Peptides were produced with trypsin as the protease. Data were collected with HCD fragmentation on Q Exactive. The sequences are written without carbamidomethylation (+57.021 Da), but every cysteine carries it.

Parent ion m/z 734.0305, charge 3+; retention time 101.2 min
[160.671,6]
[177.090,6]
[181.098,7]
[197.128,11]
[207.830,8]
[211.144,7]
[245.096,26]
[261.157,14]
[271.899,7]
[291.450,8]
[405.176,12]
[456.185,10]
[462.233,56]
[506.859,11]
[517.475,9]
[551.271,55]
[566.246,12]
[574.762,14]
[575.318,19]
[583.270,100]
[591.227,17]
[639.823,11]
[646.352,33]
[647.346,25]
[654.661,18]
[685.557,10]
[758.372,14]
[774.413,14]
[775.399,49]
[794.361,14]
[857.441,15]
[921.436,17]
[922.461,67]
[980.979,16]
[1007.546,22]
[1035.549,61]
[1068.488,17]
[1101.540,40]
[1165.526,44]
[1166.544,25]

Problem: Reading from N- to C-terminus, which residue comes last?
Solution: Lysine (K)

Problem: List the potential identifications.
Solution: KIEFEQFLPM(+15.99)M(+15.99)QAISNNK [near certain, 99%]

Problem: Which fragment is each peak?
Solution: 211.144: LP internal | 245.096: PM(+15.99) internal | 261.157: y2 | 405.176: FEQ internal | 462.233: y4 | 551.271: y10-64^2 | 574.762: y10-17^2 | 575.318: y5 | 583.270: y10^2 | 591.227: PM(+15.99)M(+15.99)QA internal | 639.823: y11^2 | 646.352: y6 | 647.346: b5 | 758.372: b6-17 | 774.413: y7 | 775.399: b6 | 921.436: y8 | 922.461: b7 | 1035.549: b8 | 1068.488: y9 | 1101.540: y10-64 | 1165.526: y10